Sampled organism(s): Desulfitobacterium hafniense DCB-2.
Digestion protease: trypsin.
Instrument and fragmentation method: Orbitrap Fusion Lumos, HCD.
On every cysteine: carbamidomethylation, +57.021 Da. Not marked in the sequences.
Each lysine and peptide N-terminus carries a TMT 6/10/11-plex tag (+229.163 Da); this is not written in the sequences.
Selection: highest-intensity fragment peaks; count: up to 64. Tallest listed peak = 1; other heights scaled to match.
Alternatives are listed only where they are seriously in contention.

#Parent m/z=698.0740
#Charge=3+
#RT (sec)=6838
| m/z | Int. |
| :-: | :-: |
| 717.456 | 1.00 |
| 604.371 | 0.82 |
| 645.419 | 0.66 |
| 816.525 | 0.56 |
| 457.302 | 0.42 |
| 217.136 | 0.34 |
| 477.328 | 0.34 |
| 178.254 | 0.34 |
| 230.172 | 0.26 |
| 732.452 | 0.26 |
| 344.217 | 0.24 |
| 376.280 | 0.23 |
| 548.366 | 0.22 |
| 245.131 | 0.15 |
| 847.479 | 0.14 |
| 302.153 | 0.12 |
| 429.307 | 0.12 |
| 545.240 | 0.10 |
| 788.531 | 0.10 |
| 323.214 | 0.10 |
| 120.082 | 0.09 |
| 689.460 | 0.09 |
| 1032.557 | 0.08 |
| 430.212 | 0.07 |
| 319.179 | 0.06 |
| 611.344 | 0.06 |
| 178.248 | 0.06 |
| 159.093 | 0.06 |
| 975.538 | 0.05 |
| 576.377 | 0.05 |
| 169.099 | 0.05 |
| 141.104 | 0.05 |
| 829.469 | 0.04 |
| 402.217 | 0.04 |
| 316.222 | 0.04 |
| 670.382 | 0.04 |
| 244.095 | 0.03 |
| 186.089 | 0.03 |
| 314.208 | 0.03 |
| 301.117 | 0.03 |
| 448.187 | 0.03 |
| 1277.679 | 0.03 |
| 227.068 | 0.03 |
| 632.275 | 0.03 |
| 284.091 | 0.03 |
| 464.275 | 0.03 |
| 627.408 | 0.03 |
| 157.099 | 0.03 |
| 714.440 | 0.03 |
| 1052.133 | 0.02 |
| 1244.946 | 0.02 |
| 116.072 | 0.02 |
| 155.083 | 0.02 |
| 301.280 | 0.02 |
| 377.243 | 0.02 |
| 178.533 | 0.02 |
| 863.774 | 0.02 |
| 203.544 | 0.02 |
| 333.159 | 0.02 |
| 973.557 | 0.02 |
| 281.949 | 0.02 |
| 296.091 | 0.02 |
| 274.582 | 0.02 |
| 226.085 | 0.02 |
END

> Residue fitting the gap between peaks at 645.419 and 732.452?
A residue mass of 87.032, that of serine (S), matches the observed gap of 87.033.

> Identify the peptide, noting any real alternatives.
#1 NIFLVPFGQDSPATK	99%

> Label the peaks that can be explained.
- 120.082: imm F
- 141.104: int PA-CO
- 169.099: int PA
- 186.089: int GQ
- 217.136: int PF-CO
- 230.172: tag ion
- 244.095: int QD
- 245.131: int PF
- 301.117: int GQD
- 302.153: int PFG
- 314.208: y4-H2O++
- 316.222: a1
- 323.214: y4++
- 333.159: int FGQ
- 344.217: b1
- 376.280: y1
- 429.307: a2
- 430.212: int PFGQ
- 448.187: int FGQD
- 457.302: b2
- 477.328: y2
- 545.240: int PFGQD
- 548.366: y3
- 576.377: a3
- 604.371: b3
- 627.408: y4-H2O
- 632.275: int PFGQDS
- 645.419: y4
- 689.460: a4
- 714.440: y5-H2O
- 717.456: b4
- 732.452: y5
- 788.531: a5
- 816.525: b5
- 829.469: y6-H2O
- 847.479: y6
- 975.538: y7
- 1032.557: y8

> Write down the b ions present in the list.
b1, b2, b3, b4 and b5.

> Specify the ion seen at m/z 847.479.
The m/z 847.479 peak is y6, meaning the last 6 residues (DSPATK), charge 1+.

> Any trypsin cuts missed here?
No.